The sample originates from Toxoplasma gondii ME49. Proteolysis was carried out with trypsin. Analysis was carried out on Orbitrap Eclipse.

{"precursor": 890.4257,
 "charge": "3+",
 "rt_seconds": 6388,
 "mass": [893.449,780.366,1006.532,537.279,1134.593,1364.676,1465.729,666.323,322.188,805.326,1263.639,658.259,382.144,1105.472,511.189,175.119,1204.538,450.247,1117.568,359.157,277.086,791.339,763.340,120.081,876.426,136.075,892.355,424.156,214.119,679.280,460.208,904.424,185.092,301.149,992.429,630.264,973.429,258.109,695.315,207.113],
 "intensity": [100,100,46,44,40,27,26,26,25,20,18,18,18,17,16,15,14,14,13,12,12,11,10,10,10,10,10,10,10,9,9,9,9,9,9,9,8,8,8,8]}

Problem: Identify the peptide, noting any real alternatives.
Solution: YAM[Oxidation]EFFSVNVTTEQLLNESQFR, 99%

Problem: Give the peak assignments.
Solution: 120.081 (imm(F)) | 136.075 (imm(Y)) | 175.119 (y1) | 207.113 (a2) | 214.119 (internal-VN) | 258.109 (internal-EQ) | 277.086 (internal-M[Oxidation]E) | 301.149 (internal-SVN) | 322.188 (y2) | 359.157 (internal-TEQ) | 382.144 (b3) | 424.156 (internal-M[Oxidation]EF) | 450.247 (y3) | 460.208 (internal-TTEQ) | 511.189 (b4) | 537.279 (y4) | 630.264 (a5) | 658.259 (b5) | 666.323 (y5) | 763.340 (y6-NH3) | 780.366 (y6) | 805.326 (b6) | 876.426 (y7-NH3) | 892.355 (b7) | 893.449 (y7) | 1006.532 (y8) | 1105.472 (b9) | 1117.568 (y9-NH3) | 1134.593 (y9) | 1204.538 (b10) | 1263.639 (y10) | 1364.676 (y11) | 1465.729 (y12)

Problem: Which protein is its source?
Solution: protein disulfide-isomerase (TGME49_249270, S8G9U7), residues 393 to 414.

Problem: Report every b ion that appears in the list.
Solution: b3, b4, b5, b6, b7, b9 and b10.

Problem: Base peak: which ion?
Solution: The ion y7 gives the peak at m/z 893.449; it corresponds to the last 7 residues (LNESQFR), charge 1+.

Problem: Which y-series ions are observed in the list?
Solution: y1, y2, y3, y4, y5, y6, y7, y8, y9, y10, y11 and y12.